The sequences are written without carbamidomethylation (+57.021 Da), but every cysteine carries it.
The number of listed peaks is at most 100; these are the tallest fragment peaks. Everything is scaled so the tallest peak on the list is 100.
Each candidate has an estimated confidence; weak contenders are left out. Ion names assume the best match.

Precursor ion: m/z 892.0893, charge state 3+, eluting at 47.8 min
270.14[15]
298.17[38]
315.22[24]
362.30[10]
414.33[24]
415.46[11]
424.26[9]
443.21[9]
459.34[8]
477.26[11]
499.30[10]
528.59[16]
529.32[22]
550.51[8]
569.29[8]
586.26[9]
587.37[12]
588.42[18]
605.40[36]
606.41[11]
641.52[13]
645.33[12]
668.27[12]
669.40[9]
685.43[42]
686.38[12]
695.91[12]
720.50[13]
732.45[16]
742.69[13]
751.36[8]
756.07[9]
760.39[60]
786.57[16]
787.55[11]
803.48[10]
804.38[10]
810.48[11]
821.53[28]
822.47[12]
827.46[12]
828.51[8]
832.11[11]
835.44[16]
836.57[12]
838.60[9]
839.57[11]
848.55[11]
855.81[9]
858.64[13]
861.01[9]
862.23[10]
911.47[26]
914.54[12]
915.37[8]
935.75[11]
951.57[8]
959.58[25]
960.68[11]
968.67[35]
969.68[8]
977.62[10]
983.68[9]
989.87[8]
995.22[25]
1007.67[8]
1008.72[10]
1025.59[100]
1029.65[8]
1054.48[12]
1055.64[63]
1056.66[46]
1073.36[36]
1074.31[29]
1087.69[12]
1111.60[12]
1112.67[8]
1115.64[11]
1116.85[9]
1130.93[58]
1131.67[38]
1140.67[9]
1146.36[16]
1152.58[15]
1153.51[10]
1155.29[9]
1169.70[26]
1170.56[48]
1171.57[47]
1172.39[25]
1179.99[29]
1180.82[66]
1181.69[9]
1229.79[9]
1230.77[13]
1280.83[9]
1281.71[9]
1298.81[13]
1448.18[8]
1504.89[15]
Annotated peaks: 362.30 = y(3), 477.26 = y(4), 605.40 = y(5), 720.50 = y(6), 821.53 = y(7), 968.67 = y(8), 1055.64 = y(9), 1170.56 = y(10), 1073.36 = y(19)^2, 1130.93 = y(20)^2, 1180.82 = y(21)^2, 315.22 = b(2), 414.33 = b(3), 529.32 = b(4), 685.43 = b(6), 786.57 = b(7), 914.54 = b(8), 1115.64 = b(10), 810.48 = b(14)^2, 459.34 = y(4)-18, 587.37 = y(5)-18, 803.48 = y(7)-18, 951.57 = y(8)-17, 1152.58 = y(10)-18, 569.29 = b(5)-17, 606.41 = y(5) isotope, 686.38 = b(6) isotope, 822.47 = y(7) isotope, 915.37 = b(8) isotope, 969.68 = y(8) isotope, 1056.66 = y(9) isotope, 1153.51 = y(10)-18 isotope
Likeliest peptide: WKVDGVTQNSNFQN[Deamidated]SFTDQDSKK
Confidence in the match: 0.70
Close rivals: WKVDGVTQNSNFQNSFTDQDSKK picked at isotope +1 (confidence 0.10)
Protein match: Ig-like domain-containing protein (JEQ12_013893, A0A836A6X3) | Species: Ovis aries

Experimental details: organism=Ovis aries. Experimental condition: strain: Ile-de-France; material: granulosa cells from preovulatory follicles; fraction: gel band 3. The digestion used trypsin. The instrument in this experiment was LTQ Orbitrap Velos. Expect fragment mass errors of up to 0.5 m/z.